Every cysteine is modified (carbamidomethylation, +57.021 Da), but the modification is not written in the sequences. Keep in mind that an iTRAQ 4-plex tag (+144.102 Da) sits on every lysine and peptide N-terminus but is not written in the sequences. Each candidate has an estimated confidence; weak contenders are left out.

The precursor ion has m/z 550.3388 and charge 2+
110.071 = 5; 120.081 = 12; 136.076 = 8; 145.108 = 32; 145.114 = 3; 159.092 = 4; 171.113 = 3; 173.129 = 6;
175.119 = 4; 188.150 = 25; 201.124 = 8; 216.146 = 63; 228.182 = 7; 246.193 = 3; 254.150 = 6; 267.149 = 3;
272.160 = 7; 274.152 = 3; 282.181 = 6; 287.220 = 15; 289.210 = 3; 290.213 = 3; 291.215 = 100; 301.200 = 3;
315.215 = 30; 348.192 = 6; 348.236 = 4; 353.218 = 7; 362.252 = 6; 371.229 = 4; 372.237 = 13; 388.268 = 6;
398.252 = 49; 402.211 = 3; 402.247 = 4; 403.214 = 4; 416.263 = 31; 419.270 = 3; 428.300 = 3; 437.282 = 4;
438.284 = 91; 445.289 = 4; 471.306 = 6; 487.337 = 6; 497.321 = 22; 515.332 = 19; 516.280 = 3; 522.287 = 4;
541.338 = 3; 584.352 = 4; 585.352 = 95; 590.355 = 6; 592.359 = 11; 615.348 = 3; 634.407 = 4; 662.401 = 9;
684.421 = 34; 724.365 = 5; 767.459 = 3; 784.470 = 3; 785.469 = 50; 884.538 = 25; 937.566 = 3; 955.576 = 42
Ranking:
1) AVTVFFK	confident, 99%
Mods: only the fixed ones
Precursor error: -4.6 ppm
Matched intensity: 77%
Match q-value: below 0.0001
Protein match: Monocarboxylate transporter 2 (Slc16a7, O70451)
Organism: Mus musculus
Residues the ladder does not order: none
Peak labels: y1 (291.22) | y3 (585.35) | y2 (438.28) | b1 (216.15) | y5 (785.47) | b3-H2O (398.25) | y4 (684.42) | tag ion (145.11) | b3 (416.26) | b2 (315.22) | a1 (188.15) | y6 (884.54) | b4-H2O (497.32) | b4 (515.33) | a2 (287.22) | imm. F (120.08) | b5 (662.40) | VT internal (201.12) | a3 (388.27) | VT-CO internal (173.13) | a4 (487.34) | TVF internal (348.19) | a5 (634.41) | p-H2O(2+) (541.34) | y5-H2O (767.46)

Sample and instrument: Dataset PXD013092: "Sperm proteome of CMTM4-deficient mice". The sample is from Mus musculus. Recorded for this sample: material: sperm; itraq mix: Cmtm4 knockout and wild type. The digesting enzyme was trypsin. Tandem mass spectra were obtained on Q Exactive.